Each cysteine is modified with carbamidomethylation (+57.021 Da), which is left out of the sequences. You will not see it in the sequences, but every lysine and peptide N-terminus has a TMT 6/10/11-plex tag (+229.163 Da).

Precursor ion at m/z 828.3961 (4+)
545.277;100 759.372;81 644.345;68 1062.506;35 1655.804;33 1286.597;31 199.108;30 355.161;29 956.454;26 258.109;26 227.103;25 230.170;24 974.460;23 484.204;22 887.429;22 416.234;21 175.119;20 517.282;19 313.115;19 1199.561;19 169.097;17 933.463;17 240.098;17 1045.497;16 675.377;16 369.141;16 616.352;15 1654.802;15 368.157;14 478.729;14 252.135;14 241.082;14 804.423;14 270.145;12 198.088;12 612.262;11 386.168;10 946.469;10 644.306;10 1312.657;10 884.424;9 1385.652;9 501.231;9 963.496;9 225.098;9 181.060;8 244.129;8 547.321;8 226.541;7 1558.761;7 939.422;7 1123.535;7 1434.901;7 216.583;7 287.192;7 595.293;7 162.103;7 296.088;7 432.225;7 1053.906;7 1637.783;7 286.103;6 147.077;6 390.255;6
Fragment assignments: [(175.119, "y1"), (547.321, "y5"), (675.377, "y6"), (804.423, "y7"), (933.463, "y8"), (1062.506, "y9"), (1199.561, "y10"), (1286.597, "y11"), (1654.802, "y15"), (956.454, "y17++"), (287.192, "b1"), (416.234, "b2"), (545.277, "b3"), (644.345, "b4"), (759.372, "b5"), (887.429, "b6"), (974.460, "b7"), (1045.497, "b8"), (1637.783, "y15-NH3"), (517.282, "a3"), (616.352, "a4"), (946.469, "a7"), (169.097, "int AP"), (199.108, "int PE-CO"), (225.098, "int SH"), (227.103, "int PE"), (240.098, "int EQ-H2O"), (252.135, "int PAT-H2O"), (258.109, "int EQ"), (270.145, "int PAT"), (355.161, "int PEQ"), (368.157, "int QEQ-H2O"), (386.168, "int QEQ"), (484.204, "int PEQE"), (612.262, "int PEQEQ"), (230.170, "intact tag")]
Sequence: GEEVDQSAPEQEQPATVSHEEEQASTIR [99%]
Molecular formula: C133[13C]4H217N38[15N]O56
Calculated mass: 3309.5436 Da
Mass error: +3.5 ppm
Matched intensity: 76%
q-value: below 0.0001

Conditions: The sample was prepared from Mus musculus. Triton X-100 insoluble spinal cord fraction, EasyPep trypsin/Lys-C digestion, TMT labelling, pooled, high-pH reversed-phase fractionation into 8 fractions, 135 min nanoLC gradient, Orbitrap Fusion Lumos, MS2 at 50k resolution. The sample: material: spinal cord, Triton X-100 insoluble fraction; extract: 0.5% Triton X-100 insoluble fraction. Digest: trypsin. Measured on Orbitrap Fusion Lumos.